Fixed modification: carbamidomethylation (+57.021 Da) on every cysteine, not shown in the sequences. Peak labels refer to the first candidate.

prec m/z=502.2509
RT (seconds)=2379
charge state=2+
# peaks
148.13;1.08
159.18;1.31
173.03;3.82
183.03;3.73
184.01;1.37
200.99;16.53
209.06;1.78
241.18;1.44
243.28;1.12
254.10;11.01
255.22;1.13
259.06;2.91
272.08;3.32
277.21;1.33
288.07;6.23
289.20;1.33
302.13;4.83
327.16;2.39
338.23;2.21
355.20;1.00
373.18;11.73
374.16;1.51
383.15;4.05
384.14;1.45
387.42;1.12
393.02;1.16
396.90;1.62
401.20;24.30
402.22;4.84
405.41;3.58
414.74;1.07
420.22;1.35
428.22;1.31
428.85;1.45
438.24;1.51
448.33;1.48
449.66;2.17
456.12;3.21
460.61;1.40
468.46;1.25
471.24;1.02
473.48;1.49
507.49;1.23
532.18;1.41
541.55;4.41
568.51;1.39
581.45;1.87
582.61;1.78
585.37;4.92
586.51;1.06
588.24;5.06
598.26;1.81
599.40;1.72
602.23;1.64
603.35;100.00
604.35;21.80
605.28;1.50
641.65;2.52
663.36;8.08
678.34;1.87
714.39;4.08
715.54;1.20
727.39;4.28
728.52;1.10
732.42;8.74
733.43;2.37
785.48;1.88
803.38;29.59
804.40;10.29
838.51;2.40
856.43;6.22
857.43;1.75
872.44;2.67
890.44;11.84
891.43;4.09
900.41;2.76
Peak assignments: 603.35 = y5 | 302.13 = y5++ | 732.42 = y6 | 803.38 = y7 | 890.44 = y8 | 200.99 = b2 | 272.08 = b3 | 401.20 = b4 | 727.39 = b7 | 856.43 = b8 | 259.06 = y2-H2O | 585.37 = y5-H2O | 714.39 = y6-H2O | 872.44 = y8-H2O | 183.03 = b2-H2O | 254.10 = b3-H2O | 383.15 = b4-H2O | 838.51 = b8-H2O | 373.18 = a4 | 384.14 = b4-H2O 13C | 586.51 = y5-H2O 13C | 604.35 = y5 13C | 715.54 = y6-H2O 13C | 728.52 = b7 13C | 733.43 = y6 13C | 804.40 = y7 13C | 857.43 = b8 13C | 891.43 = y8 13C
Candidate sequences:
- ISAEPTKEE	99%
Chemical formula: C42H70N10O18
Intensity explained: 75%
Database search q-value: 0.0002
From protein: Ribonucleoside-diphosphate reductase large chain (cdc22, P36602)
Position in protein: 779-787
Species: Schizosaccharomyces pombe

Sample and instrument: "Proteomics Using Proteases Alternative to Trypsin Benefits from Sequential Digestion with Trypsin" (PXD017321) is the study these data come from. Sampled organism(s): Schizosaccharomyces pombe OY26. Conditions of this sample: strain: oy26; material: whole cell lysate; extract: in-gel digest with GluC. Protein digestion was performed with Glu-C. Fragmentation by CID; spectra measured on LTQ Orbitrap Elite. Fragment masses are of low resolution, good to about 0.5 m/z.